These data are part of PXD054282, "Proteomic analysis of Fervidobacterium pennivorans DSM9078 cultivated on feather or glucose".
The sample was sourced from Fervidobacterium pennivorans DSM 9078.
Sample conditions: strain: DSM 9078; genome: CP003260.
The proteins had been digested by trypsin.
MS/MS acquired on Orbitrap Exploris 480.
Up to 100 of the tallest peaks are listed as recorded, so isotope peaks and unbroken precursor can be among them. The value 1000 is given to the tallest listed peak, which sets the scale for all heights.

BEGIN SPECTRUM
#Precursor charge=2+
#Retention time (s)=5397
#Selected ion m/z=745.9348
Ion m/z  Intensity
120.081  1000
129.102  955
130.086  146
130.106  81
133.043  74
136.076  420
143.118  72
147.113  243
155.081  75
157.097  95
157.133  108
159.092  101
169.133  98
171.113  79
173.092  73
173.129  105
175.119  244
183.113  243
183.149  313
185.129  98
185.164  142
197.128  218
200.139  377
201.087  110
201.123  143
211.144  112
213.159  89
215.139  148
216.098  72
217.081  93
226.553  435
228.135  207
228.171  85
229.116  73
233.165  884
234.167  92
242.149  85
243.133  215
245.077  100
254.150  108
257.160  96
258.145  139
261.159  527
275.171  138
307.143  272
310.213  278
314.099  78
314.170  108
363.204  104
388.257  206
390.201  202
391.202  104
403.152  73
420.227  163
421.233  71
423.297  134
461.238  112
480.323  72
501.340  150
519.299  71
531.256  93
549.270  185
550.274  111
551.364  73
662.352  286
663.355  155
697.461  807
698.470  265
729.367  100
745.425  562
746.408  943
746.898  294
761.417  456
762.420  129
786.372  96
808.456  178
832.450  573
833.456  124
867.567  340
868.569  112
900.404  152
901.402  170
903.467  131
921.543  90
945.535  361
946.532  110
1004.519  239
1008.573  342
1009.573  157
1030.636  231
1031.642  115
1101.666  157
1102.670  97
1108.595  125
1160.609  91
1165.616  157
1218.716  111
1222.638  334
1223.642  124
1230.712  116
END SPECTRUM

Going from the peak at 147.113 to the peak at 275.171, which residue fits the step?
The match is glutamine (Q): gap 128.058, residue mass 128.059.

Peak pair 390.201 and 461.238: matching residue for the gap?
Spacing 71.037 -> alanine (A), residue mass 71.037.

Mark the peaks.
147.113: y_1
275.171: y_2
388.257: y_3
501.340: y_4
697.461: y_6
867.567: y_8
1030.636: y_9
1101.666: y_10
1230.712: y_11
261.159: b_2
390.201: b_3
461.238: b_4
129.102: y_1-18
130.086: y_1-17
257.160: y_2-18
258.145: y_2-17
233.165: a_2
310.213: int. IPV
314.170: int. LEA
423.297: int. IPVI
120.081: imm F
136.076: imm Y
130.106: y_1-18 M+1
234.167: a_2 M+1
391.202: b_3 M+1
698.470: y_6 M+1
868.569: y_8 M+1
1031.642: y_9 M+1
1102.670: y_10 M+1

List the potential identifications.
FLEAYGIPVIIQK - 99%
Further peaks fit a co-eluting peptide: LSAPISLGTYLNLK (2+, m/z 745.43): b_2 201.123, y_7 808.456, y_8 921.543, y_9 1008.573, y_11 1218.716